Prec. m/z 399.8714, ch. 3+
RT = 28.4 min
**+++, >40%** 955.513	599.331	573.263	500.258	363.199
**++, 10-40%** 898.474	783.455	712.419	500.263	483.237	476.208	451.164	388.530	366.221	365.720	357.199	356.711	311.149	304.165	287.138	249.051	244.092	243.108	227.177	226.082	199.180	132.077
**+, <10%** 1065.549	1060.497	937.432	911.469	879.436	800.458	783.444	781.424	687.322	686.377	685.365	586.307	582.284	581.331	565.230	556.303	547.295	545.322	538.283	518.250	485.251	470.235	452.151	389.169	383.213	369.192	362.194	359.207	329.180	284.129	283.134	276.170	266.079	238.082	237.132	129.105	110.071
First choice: NQGDALVHSTR (99%)
Chemical formula: C48H80N18O18 | Theoretical neutral mass: 1196.5898 Da | Precursor error: +2.1 ppm | Matched intensity: 39% | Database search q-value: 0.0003 | Precursor neutral mass: 1196.592 Da | Order taken from the database: N1-Q2, T10-R11
Fragment ions: immonium H at 110.071; b2-NH3+ at 226.082; b2+ at 243.108; int(GDA) at 244.092; y2+ at 276.170; y6++ at 356.711; y3+ at 363.199; y4-NH3+ at 483.237; y4+ at 500.258; y5+ at 599.331; y6+ at 712.419; y7+ at 783.444; y8+ at 898.474; y9+ at 955.513; y10-H2O+ at 1065.549

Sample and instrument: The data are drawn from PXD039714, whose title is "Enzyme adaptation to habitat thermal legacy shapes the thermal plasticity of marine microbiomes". Native proteomes of marine sediment microbial communities from sites along a latitudinal temperature gradient were analysed by shotgun proteomics. The study asks whether enzyme thermal adaptation to habitat temperature (mean annual temperature and variability) explains microbiome thermal plasticity. Experimental condition: organism: marine sediment microbial community; material: marine sediment proteome. The peptides result from digestion with trypsin. Measurements were performed with TripleTOF 5600 as the instrument.